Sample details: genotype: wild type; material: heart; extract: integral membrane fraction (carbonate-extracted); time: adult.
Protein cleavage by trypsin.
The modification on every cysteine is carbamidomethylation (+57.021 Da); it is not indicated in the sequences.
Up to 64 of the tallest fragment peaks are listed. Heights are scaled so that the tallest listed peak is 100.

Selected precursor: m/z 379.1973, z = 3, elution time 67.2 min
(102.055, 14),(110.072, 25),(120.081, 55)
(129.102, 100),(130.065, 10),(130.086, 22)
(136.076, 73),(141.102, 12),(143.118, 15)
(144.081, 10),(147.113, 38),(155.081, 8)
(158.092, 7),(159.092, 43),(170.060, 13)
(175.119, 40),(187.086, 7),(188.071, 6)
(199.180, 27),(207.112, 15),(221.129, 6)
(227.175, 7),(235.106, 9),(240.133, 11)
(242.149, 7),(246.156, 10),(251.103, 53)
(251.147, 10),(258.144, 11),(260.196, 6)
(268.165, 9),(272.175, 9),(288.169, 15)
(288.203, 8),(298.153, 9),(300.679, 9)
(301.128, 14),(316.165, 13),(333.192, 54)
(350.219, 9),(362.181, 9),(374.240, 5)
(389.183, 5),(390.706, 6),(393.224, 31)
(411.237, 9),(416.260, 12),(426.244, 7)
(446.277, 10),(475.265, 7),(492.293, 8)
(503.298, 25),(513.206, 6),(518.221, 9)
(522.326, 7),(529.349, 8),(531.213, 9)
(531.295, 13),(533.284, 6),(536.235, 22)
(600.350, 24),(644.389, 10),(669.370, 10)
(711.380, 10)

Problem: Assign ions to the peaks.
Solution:
immonium E: 102.055
y1-H2O: 129.102
y1-NH3: 130.086
immonium Y: 136.076
y1: 147.113
immonium W: 159.092
a2: 251.103
internal-PGI: 268.165
y5(2+): 300.679
y2-NH3: 316.165
y2: 333.192
b3-H2O: 389.183
y3: 446.277
y4: 503.298
b4-H2O: 518.221
b4: 536.235
y5: 600.350
y6-H2O: 711.380

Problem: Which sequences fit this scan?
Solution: DYKEPGIWK
Match confidence: 0.99

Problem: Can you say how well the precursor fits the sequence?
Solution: The calculated m/z is 379.1976, so the error is -0.8 ppm.

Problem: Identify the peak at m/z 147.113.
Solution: Assignment for m/z 147.113: y1, i.e. the last residue (K), charge 1+.

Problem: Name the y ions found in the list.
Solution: y1, y2, y3, y4 and y5.

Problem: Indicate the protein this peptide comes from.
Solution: Flavin-containing monooxygenase 3 (Fmo3, P97501), residues 175 to 183.